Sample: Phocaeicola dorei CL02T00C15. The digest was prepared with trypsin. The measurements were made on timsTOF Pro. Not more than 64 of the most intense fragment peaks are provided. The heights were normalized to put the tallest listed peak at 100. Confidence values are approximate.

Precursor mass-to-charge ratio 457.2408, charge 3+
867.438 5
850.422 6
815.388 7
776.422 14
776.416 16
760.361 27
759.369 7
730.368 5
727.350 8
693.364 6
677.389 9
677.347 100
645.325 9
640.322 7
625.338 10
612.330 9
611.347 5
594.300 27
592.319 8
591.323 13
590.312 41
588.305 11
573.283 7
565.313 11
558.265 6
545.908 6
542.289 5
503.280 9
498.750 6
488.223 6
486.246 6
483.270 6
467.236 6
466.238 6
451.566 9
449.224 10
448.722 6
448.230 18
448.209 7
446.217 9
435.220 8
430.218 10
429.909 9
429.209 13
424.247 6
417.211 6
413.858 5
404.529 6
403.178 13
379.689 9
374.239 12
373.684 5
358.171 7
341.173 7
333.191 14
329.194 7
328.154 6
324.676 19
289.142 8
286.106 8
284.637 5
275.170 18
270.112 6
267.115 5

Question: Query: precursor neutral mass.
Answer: 1368.701 Da; that is (m/z − 1.00728) times 3.

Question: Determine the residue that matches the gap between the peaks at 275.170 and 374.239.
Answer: The distance between the peaks is 99.069, which fits the residue mass of valine (V), 99.068.

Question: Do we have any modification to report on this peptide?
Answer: Modifications to report: none.

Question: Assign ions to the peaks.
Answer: 677.347 (y7); 590.312 (y6); 594.300 (b5); 448.230 (b4-H2O); 275.170 (y3); 776.416 (y8); 403.178 (internal VSSE); 374.239 (y4); 451.566 (p-NH3^3+); 503.280 (y5); 289.142 (b5-NH3^2+); 573.283 (y6-NH3); 693.364 (b6); 466.238 (b4); 867.438 (b8)

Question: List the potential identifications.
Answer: HKAEQVSSEVAGK
Match probability: 0.99

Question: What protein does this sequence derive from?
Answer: YtxH domain-containing protein (CE91St7_44920, A0A076IWA2), residues 56 to 68.